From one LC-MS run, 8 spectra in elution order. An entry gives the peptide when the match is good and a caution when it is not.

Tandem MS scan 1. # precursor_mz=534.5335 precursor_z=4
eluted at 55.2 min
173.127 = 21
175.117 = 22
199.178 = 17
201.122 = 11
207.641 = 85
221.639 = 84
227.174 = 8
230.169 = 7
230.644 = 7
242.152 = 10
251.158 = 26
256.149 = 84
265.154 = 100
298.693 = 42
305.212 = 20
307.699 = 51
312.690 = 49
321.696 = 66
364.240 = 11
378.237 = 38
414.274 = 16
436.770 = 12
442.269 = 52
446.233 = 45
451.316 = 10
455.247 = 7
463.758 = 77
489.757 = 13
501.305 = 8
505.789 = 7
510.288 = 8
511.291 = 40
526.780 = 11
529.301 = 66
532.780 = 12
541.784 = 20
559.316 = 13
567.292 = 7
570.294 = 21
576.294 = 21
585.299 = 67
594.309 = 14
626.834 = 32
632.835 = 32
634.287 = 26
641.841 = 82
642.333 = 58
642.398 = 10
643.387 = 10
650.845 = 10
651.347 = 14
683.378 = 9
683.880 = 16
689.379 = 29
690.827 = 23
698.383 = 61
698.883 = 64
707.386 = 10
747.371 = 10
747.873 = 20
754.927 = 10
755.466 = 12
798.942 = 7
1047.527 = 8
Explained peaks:
b2++: 265.154
b1++: 221.639
b2-H2O++: 256.149
y12-H3PO4++: 641.841
y8++: 463.758
y11-H3PO4++: 585.299
b2: 529.301
b3++: 321.696
y6-NH3: 698.383
b1: 442.269
b3-H2O++: 312.690
y4: 446.233
b2-H2O: 511.291
b4++: 378.237
y11++: 634.287
y12++: 690.827
y1: 175.117
SL-CO internal: 173.127
y10-H3PO4++: 541.784
intact tag: 305.212
LL-CO internal: 199.178
a1: 414.274
y5: 559.316
b4: 755.466
SL internal: 201.122
y13++: 747.371
y14-H3PO4++: 754.927
a2: 501.305
LL internal: 227.174
y8-NH3++: 455.247
Peptide matches:
- [+304.2071]-HSLLLSSS[+79.9663]PNRIPSSR	80%
- [+304.2071]-HSLLLSS[+79.9663]SPNRIPSSR	15%

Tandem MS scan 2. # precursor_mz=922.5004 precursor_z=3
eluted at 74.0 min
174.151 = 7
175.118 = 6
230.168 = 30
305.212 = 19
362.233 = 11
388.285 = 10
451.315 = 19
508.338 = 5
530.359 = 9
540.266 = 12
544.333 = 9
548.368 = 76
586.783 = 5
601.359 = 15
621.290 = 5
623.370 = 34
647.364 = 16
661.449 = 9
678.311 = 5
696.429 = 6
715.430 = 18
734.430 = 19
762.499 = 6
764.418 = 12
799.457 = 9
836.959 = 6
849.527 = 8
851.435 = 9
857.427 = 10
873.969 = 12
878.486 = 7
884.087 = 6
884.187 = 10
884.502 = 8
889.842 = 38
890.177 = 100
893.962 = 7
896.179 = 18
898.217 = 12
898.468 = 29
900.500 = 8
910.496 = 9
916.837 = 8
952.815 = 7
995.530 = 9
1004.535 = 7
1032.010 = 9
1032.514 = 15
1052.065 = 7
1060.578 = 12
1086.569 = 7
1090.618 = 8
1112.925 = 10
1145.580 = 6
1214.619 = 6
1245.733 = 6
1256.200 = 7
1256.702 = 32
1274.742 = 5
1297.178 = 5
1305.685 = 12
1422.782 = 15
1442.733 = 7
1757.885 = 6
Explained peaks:
prec-H3PO4+++ isotope: 890.177
y2: 548.368
prec-H3PO4+++: 889.842
b7-H3PO4++: 623.370
y1: 451.315
intact tag: 305.212
b4: 647.364
y11: 1422.782
b16-H3PO4++: 1060.578
b1: 362.233
y2-H2O: 530.359
y3: 661.449
y5: 849.527
b7-H3PO4: 1245.733
y16-NH3++: 1145.580
y4: 762.499
Peptide matches:
- [+304.2071]-GPSTPK[+304.2071]S[+79.9663]PGASNFSTLPK[+304.2071]	90%

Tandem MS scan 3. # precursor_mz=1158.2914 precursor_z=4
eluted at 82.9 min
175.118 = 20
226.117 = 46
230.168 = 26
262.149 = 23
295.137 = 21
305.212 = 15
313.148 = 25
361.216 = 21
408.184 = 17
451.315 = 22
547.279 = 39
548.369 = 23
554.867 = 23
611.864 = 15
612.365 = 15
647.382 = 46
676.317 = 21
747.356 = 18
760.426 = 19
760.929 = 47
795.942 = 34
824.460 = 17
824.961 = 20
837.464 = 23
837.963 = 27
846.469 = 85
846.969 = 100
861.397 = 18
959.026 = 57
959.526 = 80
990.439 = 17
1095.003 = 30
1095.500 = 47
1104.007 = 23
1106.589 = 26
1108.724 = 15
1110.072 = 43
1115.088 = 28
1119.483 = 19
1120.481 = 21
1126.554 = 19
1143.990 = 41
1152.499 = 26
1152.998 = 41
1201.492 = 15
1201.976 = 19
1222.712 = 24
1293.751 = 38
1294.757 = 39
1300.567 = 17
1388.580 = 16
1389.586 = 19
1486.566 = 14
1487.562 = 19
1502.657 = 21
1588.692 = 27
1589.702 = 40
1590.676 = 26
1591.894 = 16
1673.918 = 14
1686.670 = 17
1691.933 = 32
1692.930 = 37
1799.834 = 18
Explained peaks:
b10++ isotope: 846.969
b10++: 846.469
b12++ isotope: 959.526
b12++: 959.026
b6++: 647.382
PQ internal: 226.117
y22-H3PO4++ isotope: 1152.998
y15-H3PO4 isotope: 1589.702
b6 isotope: 1294.757
y5: 547.279
b6: 1293.751
b10 isotope: 1692.930
b9++: 795.942
b10: 1691.933
b15++: 1115.088
y15-H3PO4: 1588.692
b10-NH3++: 837.963
y22-H3PO4++: 1152.499
b15-NH3++: 1106.589
QPS internal: 313.148
b5: 1222.712
b10-H2O++: 837.464
y2: 262.149
y10 isotope: 1120.481
y3: 361.216
QPS-H2O internal: 295.137
y6: 676.317
y1: 175.118
b8++: 760.426
y13-H3PO4 isotope: 1389.586
y10: 1119.483
y13 isotope: 1487.562
y8: 861.397
y7: 747.356
y15: 1686.670
y9: 990.439
y13-H3PO4: 1388.580
b5++ isotope: 612.365
intact tag: 305.212
y22++: 1201.492
b5++: 611.864
y13: 1486.566
b10-H2O: 1673.918
Peptide matches:
- [+304.2071]-NK[+304.2071]IEEAPEATPQPSQPGPSS[+79.9663]PISLS[+79.9663]AEEENAEGEVSR	75%
- [+304.2071]-NK[+304.2071]IEEAPEATPQPSQPGPS[+79.9663]SPISLS[+79.9663]AEEENAEGEVSR	20%

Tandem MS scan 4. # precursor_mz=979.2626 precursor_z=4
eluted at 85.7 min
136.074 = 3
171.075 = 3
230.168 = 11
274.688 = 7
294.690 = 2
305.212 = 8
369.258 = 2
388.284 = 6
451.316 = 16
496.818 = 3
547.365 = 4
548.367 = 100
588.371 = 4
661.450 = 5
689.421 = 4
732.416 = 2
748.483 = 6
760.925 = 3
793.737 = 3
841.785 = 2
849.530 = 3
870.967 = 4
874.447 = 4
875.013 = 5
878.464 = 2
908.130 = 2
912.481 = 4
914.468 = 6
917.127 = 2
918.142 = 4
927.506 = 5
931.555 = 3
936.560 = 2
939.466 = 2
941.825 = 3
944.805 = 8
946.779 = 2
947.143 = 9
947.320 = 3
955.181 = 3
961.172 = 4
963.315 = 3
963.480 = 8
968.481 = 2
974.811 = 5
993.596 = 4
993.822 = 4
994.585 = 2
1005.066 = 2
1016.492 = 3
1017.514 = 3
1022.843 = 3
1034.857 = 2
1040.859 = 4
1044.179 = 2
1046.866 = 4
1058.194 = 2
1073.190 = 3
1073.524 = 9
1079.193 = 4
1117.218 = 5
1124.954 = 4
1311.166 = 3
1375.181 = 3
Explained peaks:
y2: 548.367
y1: 451.316
intact tag: 305.212
y2++: 274.688
y4: 748.483
y3: 661.450
b7++: 875.013
y5: 849.530
b8++: 931.555
b15++: 1375.181
y6: 936.560
b15+++: 917.127
b9++: 1005.066
b1++: 369.258
Peptide matches:
- [+304.2071]-K[+304.2071]SFSK[+304.2071]EELM[+15.9949]SS[+79.9663]DLEETAGSTSIPK[+304.2071]	50%
- [+304.2071]-K[+304.2071]SFSK[+304.2071]EELM[+15.9949]S[+79.9663]SDLEETAGSTSIPK[+304.2071]	40%
- [+304.2071]-K[+304.2071]SFSK[+304.2071]EELM[+15.9949]SSDLEET[+79.9663]AGSTSIPK[+304.2071]	5%

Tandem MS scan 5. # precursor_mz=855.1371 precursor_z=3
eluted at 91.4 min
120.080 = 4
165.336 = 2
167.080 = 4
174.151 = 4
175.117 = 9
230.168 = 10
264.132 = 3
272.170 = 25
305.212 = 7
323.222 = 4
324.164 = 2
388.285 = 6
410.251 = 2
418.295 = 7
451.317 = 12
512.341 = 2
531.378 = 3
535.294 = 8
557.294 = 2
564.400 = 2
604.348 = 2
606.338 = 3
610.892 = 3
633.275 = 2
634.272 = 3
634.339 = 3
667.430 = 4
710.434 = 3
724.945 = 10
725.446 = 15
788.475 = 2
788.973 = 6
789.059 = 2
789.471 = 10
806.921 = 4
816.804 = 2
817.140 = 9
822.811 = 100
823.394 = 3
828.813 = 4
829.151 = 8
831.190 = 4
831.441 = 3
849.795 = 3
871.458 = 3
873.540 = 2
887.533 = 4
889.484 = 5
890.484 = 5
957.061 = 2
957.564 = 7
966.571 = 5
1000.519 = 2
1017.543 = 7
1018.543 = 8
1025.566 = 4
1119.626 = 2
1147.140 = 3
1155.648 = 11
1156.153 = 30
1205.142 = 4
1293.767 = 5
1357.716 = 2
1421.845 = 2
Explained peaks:
y2: 272.170
b7++ isotope: 725.446
K[+304.2071]LDQ internal: 789.471
b7++: 724.945
y1: 175.117
y10-H3PO4 isotope: 1018.543
y5-H3PO4: 535.294
intact tag: 305.212
b1: 418.295
y10-H3PO4: 1017.543
b12-NH3++: 957.564
b8++: 788.973
y9-H3PO4 isotope: 890.484
y9-H3PO4: 889.484
b6++: 667.430
b5++: 610.892
b2: 531.378
b4: 788.475
b12-H2O++: 957.061
y5: 633.275
Peptide matches:
- [+304.2071]-ILQEK[+304.2071]LDQPVSAPPS[+79.9663]PR	99%

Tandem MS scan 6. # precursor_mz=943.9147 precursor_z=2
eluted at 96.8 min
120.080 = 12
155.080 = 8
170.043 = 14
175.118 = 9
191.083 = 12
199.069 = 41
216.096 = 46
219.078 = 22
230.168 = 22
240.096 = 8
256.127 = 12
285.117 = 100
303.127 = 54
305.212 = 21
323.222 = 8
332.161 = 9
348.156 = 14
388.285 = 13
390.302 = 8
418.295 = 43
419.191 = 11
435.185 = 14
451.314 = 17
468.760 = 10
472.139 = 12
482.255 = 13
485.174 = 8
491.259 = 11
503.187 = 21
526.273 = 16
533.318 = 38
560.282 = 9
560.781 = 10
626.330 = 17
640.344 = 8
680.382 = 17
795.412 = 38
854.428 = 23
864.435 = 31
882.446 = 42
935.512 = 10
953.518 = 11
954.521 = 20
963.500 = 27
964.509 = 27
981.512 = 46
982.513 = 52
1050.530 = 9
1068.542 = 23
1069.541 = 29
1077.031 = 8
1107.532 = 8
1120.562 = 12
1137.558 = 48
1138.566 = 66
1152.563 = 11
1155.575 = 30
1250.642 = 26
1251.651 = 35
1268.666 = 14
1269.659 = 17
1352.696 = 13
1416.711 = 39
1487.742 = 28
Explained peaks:
b8-H2O isotope: 1138.566
y3-H3PO4: 303.127
b6 isotope: 982.513
b8-H2O: 1137.558
y2-H3PO4: 216.096
b6: 981.512
b1: 418.295
b5: 882.446
b4: 795.412
b2: 533.318
b9-H2O isotope: 1251.651
b5-H2O: 864.435
b8: 1155.575
b7 isotope: 1069.541
b6-H2O: 963.500
b6-H2O isotope: 964.509
b9-H2O: 1250.642
b7: 1068.542
intact tag: 305.212
b3: 680.382
b9 isotope: 1269.659
b9: 1268.666
SIM[+15.9949] internal: 348.156
SSIM[+15.9949] internal: 435.185
Imm-F: 120.080
y4: 472.139
a6: 953.518
SIM[+15.9949]A internal: 419.191
b7-H2O: 1050.530
IM[+15.9949]A internal: 332.161
a1: 390.302
Peptide matches:
- [+304.2071]-IDFDSVSSIM[+15.9949]ASS[+79.9663]Q	95%

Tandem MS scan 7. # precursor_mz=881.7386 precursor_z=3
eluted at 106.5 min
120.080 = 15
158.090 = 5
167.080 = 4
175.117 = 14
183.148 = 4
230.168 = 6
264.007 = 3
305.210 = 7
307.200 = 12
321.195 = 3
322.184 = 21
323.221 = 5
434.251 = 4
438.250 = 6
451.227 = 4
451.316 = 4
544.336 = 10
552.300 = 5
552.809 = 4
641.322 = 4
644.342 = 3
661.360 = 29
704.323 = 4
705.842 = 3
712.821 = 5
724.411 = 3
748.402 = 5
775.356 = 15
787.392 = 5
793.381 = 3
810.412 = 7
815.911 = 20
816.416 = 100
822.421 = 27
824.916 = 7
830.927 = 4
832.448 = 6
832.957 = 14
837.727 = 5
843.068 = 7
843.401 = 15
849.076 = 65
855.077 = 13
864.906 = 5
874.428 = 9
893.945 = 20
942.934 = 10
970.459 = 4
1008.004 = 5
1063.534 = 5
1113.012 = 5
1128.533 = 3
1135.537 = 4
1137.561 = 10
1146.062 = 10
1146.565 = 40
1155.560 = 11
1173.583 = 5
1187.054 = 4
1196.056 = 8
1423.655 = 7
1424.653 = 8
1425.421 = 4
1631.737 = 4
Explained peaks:
prec-H3PO4+++: 849.076
y5: 661.360
y2: 322.184
y14-H3PO4++: 815.911
Imm-F: 120.080
y1: 175.117
b14-H3PO4++: 942.934
intact tag: 305.210
y7-H3PO4: 787.392
y1-NH3: 158.090
b4: 748.402
y14++: 864.906
b1: 434.251
b12-H3PO4++: 830.927
b8++: 641.322
y10-H3PO4: 1135.537
y13: 1631.737
y3: 451.227
b9++: 705.842
Peptide matches:
- [+304.2071]-ELSNS[+79.9663]PLRENSFGS[+79.9663]PLEFR	95%

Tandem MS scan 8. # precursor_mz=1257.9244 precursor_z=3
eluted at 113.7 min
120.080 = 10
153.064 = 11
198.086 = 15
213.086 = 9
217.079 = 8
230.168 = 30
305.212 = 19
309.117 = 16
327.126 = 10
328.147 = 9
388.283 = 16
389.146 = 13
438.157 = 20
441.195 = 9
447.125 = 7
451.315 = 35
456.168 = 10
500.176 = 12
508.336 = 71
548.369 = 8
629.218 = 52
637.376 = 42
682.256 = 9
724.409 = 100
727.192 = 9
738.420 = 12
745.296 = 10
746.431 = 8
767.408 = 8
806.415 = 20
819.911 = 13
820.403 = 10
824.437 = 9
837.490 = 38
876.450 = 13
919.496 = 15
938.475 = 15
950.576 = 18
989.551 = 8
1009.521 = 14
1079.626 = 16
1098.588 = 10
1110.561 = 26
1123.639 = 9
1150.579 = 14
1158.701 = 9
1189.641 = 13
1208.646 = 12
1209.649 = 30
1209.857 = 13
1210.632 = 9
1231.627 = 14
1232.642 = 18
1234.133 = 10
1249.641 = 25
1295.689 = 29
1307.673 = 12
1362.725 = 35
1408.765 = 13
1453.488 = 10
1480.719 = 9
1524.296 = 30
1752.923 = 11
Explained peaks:
y4: 724.409
y2: 508.336
b5-H3PO4: 629.218
y3: 637.376
y5: 837.490
y1: 451.315
y9: 1295.689
intact tag: 305.212
y6: 950.576
y10: 1408.765
b4-H3PO4: 500.176
y8: 1208.646
b5: 727.192
EPT internal: 328.147
ES internal: 217.079
Peptide matches:
- [+42.0106]-MES[+79.9663]QEPTESSQNGK[+304.2071]QYIISEELISEGK[+304.2071]	90%

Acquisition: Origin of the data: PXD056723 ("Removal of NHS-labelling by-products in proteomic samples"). The study's record names Homo sapiens and Bos taurus. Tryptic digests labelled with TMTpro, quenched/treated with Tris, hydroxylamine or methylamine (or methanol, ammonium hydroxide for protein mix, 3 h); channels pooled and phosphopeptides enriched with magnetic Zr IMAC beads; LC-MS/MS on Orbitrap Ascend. The sample: strain: Expi293; material: cell line tryptic peptides; treatment: pooled quench conditions; extract: phosphopeptide enriched (Zr IMAC); pooled channels: Tris, hydroxylamine, methylamine quench. For digestion, trypsin was used. The instrument in this experiment was Orbitrap Ascend; ions were fragmented by HCD.